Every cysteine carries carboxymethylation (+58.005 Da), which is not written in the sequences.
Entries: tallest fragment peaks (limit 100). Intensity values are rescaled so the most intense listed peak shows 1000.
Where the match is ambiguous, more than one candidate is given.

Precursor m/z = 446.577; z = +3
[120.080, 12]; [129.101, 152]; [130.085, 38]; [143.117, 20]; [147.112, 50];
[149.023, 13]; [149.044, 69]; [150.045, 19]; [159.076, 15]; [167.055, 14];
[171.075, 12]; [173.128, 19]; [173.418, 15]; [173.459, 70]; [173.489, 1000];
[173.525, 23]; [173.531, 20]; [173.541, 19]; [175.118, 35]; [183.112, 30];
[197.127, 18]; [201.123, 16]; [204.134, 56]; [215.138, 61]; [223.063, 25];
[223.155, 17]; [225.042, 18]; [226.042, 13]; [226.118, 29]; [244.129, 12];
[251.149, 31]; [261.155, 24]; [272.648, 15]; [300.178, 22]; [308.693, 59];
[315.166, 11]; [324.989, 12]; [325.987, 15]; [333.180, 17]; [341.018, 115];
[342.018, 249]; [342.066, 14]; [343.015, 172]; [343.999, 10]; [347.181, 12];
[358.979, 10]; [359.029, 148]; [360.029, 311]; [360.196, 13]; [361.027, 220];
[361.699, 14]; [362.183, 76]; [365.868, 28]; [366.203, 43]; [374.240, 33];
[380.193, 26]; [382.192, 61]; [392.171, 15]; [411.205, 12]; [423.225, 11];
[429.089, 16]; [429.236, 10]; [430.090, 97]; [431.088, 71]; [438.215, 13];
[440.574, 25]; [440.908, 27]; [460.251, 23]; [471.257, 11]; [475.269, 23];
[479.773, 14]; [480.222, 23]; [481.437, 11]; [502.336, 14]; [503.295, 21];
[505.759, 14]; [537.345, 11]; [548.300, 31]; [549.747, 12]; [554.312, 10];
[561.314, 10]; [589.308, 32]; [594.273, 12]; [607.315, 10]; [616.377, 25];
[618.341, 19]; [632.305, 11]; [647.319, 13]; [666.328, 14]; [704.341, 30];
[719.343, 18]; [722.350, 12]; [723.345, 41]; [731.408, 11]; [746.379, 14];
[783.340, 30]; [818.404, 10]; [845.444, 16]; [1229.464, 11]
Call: ELHLNN[Deamidated]NKLNK
Est. probability: 99%
Modified residues: deamidation on N6 | Theoretical neutral mass: 1336.7099 Da | Share of listed intensity explained: 20% | Cleavages seen: 9 of 10 | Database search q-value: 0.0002
Explained peaks: 129.101 (y1-H2O); 362.183 (b3-H2O); 215.138 (a2); 308.693 (y5^2+); 147.112 (y1); 366.203 (y6^2+); 130.085 (y1-NH3); 374.240 (y3); 589.308 (b5-H2O); 548.300 (y9^2+); 704.341 (b6-H2O); 365.868 (y9^3+); 440.908 (prec-NH3^3+); 380.193 (b3); 440.574 (prec-H2O^3+); 616.377 (y5); 261.155 (y2); 475.269 (b4-H2O); 300.178 (y5-NH3^2+); 845.444 (y7); 479.773 (y8^2+); 502.336 (y4); 722.350 (b6); 244.129 (y2-NH3); 471.257 (y8-NH3^2+); 731.408 (y6); 423.225 (y7^2+); 607.315 (b5)

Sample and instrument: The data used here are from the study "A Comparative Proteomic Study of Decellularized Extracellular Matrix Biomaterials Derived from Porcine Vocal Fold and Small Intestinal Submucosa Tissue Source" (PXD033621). Sample organism: Sus scrofa. Sample conditions: material: small intestinal submucosa; treatment: decellularized (commercial). Digestion protease: trypsin. MS used: Orbitrap Fusion.